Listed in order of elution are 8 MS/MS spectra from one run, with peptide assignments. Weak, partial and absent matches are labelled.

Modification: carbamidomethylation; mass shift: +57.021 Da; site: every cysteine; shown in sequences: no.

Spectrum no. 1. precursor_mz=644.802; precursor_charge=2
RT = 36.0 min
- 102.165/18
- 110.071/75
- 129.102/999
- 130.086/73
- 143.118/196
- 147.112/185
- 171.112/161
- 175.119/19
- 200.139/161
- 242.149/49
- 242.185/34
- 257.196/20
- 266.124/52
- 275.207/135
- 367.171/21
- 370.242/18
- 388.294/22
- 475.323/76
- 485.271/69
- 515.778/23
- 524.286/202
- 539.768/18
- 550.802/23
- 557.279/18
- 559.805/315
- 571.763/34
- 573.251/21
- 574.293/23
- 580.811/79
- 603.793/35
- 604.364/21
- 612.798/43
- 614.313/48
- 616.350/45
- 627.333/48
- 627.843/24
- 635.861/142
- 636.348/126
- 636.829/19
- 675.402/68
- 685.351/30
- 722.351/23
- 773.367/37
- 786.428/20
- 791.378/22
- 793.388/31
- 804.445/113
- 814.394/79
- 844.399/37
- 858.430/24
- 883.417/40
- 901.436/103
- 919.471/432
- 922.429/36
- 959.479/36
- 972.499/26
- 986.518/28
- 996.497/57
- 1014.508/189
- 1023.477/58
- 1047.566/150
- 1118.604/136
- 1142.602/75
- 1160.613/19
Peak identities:
175.119	y1 +R
722.351	y6
793.388	y7 +A
922.429	y8 +E
1023.477	y9 +T
266.124	b3 +AGH
367.171	b4 +T
858.430	y8-64
959.479	y9-64
571.763	y10-18^2
612.798	parent-64^2
110.071	imm(H)
Assignment: AGHTEATIDM(ox)AR [90%]

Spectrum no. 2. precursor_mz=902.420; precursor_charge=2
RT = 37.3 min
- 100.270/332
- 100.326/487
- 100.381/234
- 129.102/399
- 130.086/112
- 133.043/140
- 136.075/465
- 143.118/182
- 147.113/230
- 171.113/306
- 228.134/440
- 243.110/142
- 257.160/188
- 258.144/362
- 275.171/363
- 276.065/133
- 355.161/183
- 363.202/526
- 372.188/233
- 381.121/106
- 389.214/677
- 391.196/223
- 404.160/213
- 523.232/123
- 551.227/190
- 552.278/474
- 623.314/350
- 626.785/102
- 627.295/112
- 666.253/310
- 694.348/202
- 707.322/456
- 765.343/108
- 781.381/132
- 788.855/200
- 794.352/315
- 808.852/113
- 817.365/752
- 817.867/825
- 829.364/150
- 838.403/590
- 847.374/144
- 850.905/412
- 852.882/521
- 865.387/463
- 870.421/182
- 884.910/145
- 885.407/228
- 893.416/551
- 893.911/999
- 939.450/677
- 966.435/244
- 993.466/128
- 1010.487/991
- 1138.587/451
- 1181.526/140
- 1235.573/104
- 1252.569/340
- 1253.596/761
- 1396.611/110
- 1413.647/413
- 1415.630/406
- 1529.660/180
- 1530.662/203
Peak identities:
147.113	y1 +K
275.171	y2 +Q
389.214	y3 +N
552.278	y4 +Y
623.314	y5 +A
694.348	y6 +A
781.381	y7 +S
838.403	y8 +G
939.450	y9 +T
1010.487	y10 +A
1138.587	y11 +K
1253.596	y12 +D
1413.647	y13 +C
707.322	y13^2
788.855	y14^2 +Y
817.365	y15^2 +G
852.882	y16^2 +A
171.113	b2 +VA
228.134	b3 +G
391.196	b4 +Y
551.227	b5 +C
666.253	b6 +D
794.352	b7 +K
865.387	b8 +A
966.435	b9 +T
1181.526	b12 +GSA
1252.569	b13 +A
626.785	b13^2
1415.630	b14 +Y
1529.660	b15 +N
765.343	b15^2
829.364	b16^2 +Q
129.102	y1-18
130.086	y1-17
257.160	y2-18
258.144	y2-17
372.188	y3-17
993.466	y10-17
1396.611	y13-17
808.852	y15-17^2
847.374	b8-18
143.118	a2
363.202	a4
523.232	a5
893.416	parent-18^2
893.911	parent-17^2
243.110	NQ internal
276.065	CD internal
381.121	GYC internal
404.160	CDK internal
133.043	imm(C(cam))
136.075	imm(Y)
817.867	y15^2 M+1
1530.662	b15 M+1
Assignment: VAGYCDKATGSAAYNQK [99%]

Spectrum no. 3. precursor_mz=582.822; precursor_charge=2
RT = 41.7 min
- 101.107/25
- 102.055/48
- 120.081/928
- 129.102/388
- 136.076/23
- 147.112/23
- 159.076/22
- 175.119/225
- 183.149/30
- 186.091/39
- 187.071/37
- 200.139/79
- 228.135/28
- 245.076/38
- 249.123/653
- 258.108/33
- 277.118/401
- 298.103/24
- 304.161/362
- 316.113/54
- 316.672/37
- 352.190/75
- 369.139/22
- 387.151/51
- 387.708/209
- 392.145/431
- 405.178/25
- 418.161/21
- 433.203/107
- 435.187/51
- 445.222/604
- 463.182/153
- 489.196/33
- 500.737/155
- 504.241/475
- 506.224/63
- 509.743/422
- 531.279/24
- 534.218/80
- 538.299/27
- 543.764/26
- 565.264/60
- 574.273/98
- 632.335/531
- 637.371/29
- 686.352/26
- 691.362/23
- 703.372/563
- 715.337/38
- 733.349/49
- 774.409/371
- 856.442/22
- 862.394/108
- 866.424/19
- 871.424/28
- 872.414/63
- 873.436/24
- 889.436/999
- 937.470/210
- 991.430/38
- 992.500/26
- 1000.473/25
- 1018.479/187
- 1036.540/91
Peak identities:
175.119	y1 +R
538.299	y4 +YSI
637.371	y5 +V
937.470	y8 +GNE
1036.540	y9 +V
101.107	a1
102.055	imm(E)
136.076	imm(Y)
Assignment: KVGNEVYSIR [90%]

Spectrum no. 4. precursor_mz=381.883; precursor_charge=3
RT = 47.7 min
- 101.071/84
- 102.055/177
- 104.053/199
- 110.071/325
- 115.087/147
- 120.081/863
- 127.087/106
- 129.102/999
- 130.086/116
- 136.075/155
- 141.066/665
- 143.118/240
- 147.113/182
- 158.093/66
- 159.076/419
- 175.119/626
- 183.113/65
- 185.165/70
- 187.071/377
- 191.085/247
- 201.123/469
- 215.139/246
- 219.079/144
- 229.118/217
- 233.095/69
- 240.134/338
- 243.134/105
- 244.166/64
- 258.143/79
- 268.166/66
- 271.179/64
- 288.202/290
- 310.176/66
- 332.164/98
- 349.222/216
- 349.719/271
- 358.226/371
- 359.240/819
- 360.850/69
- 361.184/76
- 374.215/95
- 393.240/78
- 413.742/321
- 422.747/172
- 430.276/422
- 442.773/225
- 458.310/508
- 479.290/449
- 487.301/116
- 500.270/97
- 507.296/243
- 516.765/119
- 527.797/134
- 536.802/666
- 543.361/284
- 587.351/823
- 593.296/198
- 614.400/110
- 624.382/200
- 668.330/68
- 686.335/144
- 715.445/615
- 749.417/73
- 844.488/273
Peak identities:
175.119	y1 +R
288.202	y2 +L
359.240	y3 +A
458.310	y4 +V
587.351	y5 +E
715.445	y6 +K
358.226	y6^2
844.488	y7 +E
422.747	y7^2
479.290	y8^2 +L
536.802	y9^2 +D
187.071	b2 +AD
686.335	b6
158.093	y1-17
271.179	y2-17
349.222	y6-18^2
413.742	y7-18^2
527.797	y9-18^2
668.330	b6-18
159.076	a2
201.123	DL-28 internal
215.139	LE-28 internal
229.118	DL internal
240.134	EK-18 internal
243.134	LE internal
258.143	EK internal
500.270	LEKE internal
102.055	imm(E)
Assignment: ADLEKEVALR [50%]; ADLEKEVAIR [50%]
Likely co-fragmented peptide: M(ox)AIAIAR, charge 2, m/z 381.22; its peaks: b2 219.079, b3 332.164, y4 430.276, y5 543.361, y6 614.400

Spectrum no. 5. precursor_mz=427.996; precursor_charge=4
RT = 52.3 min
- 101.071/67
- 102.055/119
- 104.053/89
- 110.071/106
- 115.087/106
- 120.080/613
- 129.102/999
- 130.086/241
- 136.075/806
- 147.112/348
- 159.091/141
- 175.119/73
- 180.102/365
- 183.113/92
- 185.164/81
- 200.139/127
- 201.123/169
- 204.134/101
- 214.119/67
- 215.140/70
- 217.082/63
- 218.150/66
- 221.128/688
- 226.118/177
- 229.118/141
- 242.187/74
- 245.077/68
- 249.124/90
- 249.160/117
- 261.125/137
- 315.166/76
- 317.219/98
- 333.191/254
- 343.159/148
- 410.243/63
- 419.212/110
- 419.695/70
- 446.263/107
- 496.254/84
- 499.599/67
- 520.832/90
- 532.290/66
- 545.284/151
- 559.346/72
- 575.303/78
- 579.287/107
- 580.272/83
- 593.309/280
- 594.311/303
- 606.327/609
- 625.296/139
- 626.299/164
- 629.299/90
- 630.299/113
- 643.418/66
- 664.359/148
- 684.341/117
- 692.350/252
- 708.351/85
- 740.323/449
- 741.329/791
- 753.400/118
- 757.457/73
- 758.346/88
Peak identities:
147.112	y1 +K
317.219	y3 +AV
446.263	y4 +E
559.346	y5 +I
410.243	y11^3
129.102	y1-18
130.086	y1-17
102.055	imm(E)
110.071	imm(H)
Assignment: GSAKHEVVDKVIEAVK [90%]

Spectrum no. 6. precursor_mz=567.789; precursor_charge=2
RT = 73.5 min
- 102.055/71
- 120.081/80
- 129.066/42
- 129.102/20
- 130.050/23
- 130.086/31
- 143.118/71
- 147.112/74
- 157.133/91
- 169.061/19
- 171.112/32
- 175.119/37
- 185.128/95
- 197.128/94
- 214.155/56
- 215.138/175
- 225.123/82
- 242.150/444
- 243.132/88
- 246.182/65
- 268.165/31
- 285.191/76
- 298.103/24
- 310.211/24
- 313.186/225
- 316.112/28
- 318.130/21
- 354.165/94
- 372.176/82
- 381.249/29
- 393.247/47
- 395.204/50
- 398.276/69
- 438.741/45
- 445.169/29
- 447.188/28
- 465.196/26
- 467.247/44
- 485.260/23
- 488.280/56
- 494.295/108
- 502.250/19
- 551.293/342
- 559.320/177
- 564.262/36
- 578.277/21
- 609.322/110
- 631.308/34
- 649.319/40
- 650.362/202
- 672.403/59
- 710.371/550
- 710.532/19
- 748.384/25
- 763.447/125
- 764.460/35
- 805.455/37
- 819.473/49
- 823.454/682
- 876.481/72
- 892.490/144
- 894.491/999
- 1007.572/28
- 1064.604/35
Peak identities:
175.119	y1 +R
488.280	y4 +AIE
559.320	y5 +A
672.403	y6 +L
819.473	y7 +F
316.112	b3 +EGE
169.061	b2-18
298.103	b3-18
445.169	b4-18
102.055	a1
120.081	imm(F)
Assignment: EGEFLAAIER [90%]
Likely co-fragmented peptide: AGIALTDTFVK, charge 2, m/z 568.32; its peaks: b2 129.066, y1 147.112, b3 242.150, y2 246.182, b4 313.186, y3 393.247, y4 494.295, y5 609.322, y6 710.371, y7 823.454, y8 894.491, y9 1007.572, y10 1064.604

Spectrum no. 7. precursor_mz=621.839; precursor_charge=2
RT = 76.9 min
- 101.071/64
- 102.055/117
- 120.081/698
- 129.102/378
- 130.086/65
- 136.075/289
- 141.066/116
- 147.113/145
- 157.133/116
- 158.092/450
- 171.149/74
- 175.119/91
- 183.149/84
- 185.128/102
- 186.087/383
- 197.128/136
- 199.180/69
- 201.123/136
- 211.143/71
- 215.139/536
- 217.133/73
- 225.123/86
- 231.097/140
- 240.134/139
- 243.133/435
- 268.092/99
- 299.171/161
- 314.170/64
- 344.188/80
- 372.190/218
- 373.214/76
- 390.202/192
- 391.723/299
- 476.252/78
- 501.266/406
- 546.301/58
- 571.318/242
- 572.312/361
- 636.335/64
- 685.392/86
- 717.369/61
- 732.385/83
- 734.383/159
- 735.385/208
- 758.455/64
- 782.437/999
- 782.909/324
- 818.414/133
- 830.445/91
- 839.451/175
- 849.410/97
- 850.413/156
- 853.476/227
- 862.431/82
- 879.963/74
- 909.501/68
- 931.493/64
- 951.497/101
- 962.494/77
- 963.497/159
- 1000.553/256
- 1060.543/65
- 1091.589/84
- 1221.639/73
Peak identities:
147.113	y1 +K
501.266	y5
685.392	y7 +LA
782.437	y8 +P
391.723	y8^2
853.476	y9 +A
1000.553	y10 +F
243.133	b2 +EL
390.202	b3 +F
129.102	y1-18
130.086	y1-17
225.123	b2-18
372.190	b3-18
102.055	a1
215.139	a2
157.133	LA-28 internal
183.149	PL-28 internal
185.128	LA internal
211.143	PL internal
240.134	APA internal
120.081	imm(F)
Assignment: ELFAPLAPAADK [99%]
Likely co-fragmented peptide: NAITELEKLDYPTPTR, charge 3, m/z 620.99; its peaks: y1 175.119, b2 186.087, b3 299.171, y5 571.318, y6 734.383, y7 849.410, y8 962.494

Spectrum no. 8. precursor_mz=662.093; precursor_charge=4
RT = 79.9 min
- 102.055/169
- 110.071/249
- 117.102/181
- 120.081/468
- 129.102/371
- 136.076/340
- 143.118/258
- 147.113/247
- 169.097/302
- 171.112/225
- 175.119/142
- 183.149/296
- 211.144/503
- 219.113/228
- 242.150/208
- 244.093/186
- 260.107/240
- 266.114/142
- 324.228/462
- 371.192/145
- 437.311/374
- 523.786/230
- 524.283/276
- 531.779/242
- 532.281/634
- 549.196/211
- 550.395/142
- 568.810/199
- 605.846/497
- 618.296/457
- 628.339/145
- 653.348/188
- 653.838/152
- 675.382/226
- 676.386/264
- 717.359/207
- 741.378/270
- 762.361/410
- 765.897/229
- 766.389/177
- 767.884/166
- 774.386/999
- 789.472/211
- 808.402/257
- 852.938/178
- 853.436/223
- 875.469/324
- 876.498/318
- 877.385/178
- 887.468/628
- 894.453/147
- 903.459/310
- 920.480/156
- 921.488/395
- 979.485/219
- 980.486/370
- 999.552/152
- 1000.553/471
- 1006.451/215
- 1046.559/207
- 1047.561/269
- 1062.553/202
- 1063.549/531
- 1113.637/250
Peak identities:
147.113	y1 +K
762.361	y7
767.884	y14^2
852.938	y16^2 +GL
903.459	y17^2 +T
242.150	b2 +IQ
371.192	b3 +E
741.378	b7
129.102	y1-18
894.453	y17-18^2
102.055	imm(E)
853.436	y16^2 M+1
Assignment: IQELDAAVTGLSTDKEVLTAENEAK [90%]

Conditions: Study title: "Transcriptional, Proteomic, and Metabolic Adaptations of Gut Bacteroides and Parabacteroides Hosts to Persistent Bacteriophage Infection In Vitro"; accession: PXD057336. Peptides were produced with trypsin as the protease. The spectra come from Orbitrap Exploris 480, and fragmentation was by HCD.